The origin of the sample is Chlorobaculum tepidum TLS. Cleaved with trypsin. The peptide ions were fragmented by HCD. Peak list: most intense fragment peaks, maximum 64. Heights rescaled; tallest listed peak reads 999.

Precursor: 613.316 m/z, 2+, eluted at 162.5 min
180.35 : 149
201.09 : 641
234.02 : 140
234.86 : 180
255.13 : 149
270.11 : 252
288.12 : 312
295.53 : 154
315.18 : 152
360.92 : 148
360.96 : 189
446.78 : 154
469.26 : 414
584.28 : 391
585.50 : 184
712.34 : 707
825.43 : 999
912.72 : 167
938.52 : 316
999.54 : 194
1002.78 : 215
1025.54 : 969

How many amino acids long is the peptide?
Peptide length = 10 residues.

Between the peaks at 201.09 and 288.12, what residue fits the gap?
Taking the difference yields 87.03, in agreement with serine (S), residue mass 87.03.

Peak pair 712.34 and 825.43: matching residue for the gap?
Peak-to-peak difference 113.09; matches leucine or isoleucine (L/I), residue mass 113.08.

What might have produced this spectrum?
AESLLQDFFR
Estimated probability: 99%

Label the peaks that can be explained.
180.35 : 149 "unknown"
201.09 : 641 "b2"
234.02 : 140 "unknown"
234.86 : 180 "unknown"
255.13 : 149 "unknown"
270.11 : 252 "b3-H2O"
288.12 : 312 "b3"
295.53 : 154 "unknown"
315.18 : 152 "unknown"
360.92 : 148 "unknown"
360.96 : 189 "unknown"
446.78 : 154 "unknown"
469.26 : 414 "y3"
584.28 : 391 "y4"
585.50 : 184 "unknown"
712.34 : 707 "y5"
825.43 : 999 "y6"
912.72 : 167 "unknown"
938.52 : 316 "y7"
999.54 : 194 "unknown"
1002.78 : 215 "unknown"
1025.54 : 969 "y8"

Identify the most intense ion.
Identity of m/z 825.43: y6 - the last 6 residues (LQDFFR), charge 1+.

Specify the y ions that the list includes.
y3, y4, y5, y6, y7 and y8.

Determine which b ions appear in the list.
b2 and b3.

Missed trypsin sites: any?
None present.